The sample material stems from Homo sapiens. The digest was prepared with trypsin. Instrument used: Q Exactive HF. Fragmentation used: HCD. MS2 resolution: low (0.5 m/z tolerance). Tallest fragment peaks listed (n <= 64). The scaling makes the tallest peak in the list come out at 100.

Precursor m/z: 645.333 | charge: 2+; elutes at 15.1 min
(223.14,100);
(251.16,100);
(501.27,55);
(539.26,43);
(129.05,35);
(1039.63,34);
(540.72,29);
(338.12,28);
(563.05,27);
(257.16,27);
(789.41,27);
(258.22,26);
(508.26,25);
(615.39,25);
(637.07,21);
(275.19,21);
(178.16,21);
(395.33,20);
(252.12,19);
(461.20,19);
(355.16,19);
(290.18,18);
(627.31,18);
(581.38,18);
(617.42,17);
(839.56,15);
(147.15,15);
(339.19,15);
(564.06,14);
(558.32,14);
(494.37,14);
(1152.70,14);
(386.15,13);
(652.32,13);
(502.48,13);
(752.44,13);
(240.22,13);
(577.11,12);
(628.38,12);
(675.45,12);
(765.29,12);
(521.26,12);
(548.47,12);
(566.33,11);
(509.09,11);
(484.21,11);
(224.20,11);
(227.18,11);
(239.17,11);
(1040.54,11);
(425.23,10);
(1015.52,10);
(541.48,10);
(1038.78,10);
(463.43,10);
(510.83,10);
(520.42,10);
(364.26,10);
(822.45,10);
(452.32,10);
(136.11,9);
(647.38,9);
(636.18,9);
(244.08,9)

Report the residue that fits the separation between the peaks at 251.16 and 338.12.
The peaks are 86.96 apart, matching serine (S) with residue mass 87.03.

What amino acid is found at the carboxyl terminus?
Lysine (K).

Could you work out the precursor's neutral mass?
1288.651 Da, from (m/z − 1.00728) × 2.

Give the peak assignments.
ion	m/z
y_1-H2O	129.05
y_1	147.15
a_2	223.14
b_2	251.16
y_2-H2O	257.16
y_2	275.19
b_3	338.12
y_4-NH3	484.21
y_4	501.27
y_9++ or b_5-H2O	520.42
y_5	615.39
a_6	647.38
b_6	675.45
y_6	752.44
b_7	789.41
y_7	839.56
b_9	1015.52
y_9	1039.63
y_9 iso1	1040.54
y_10	1152.70

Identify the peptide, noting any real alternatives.
  HLSLSHNPEQK | 0.99

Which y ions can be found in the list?
y1, y2, y4, y5, y6, y7, y9 and y10.

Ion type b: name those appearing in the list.
b2, b3, b6, b7 and b9.